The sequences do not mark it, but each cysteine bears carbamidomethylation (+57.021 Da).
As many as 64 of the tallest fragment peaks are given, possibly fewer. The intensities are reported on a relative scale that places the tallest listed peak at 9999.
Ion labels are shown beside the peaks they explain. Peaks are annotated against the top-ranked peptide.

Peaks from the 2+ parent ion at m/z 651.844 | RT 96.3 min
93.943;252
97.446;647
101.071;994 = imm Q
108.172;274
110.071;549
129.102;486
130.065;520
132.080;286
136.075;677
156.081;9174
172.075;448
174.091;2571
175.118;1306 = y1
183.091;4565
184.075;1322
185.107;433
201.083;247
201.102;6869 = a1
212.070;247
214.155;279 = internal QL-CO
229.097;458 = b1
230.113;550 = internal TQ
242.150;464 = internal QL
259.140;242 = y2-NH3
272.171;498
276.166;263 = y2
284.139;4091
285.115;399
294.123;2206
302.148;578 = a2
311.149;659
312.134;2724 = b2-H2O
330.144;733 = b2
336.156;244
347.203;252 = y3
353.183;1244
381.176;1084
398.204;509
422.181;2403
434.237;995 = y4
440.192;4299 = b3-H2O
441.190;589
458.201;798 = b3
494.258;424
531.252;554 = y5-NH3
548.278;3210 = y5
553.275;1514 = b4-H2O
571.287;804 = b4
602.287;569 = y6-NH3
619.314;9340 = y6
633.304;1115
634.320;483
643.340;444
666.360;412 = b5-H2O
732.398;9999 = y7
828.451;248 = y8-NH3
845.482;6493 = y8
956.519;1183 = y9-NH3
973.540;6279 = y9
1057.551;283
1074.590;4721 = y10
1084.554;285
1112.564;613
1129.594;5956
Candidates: {"[Acetyl]-WTQLLANSATR": "85%"}
PTMs: acetylation on the N-terminus
Formula: C57H91N17O18
Monoisotopic mass: 1301.6728 Da
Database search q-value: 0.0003
From protein: Spectrin alpha chain, non-erythrocytic 1 (Sptan1, P16546)
Protein positions: 2065-2075
Protein's organism: Mus musculus
Observed mass: 1301.673 Da
Stretches of unproven order: none

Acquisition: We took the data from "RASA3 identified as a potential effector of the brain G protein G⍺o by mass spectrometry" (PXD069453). The sample under study is from Mus musculus. Sample conditions: material: whole brain lysate immunoprecipitate; treatment: anti-Gαo IP, GDP; dose: 100 µM nucleotide; extract: gel plug in-gel tryptic digest. Proteins were proteolysed with trypsin. MS instrument: Q Exactive Plus | fragmentation: HCD.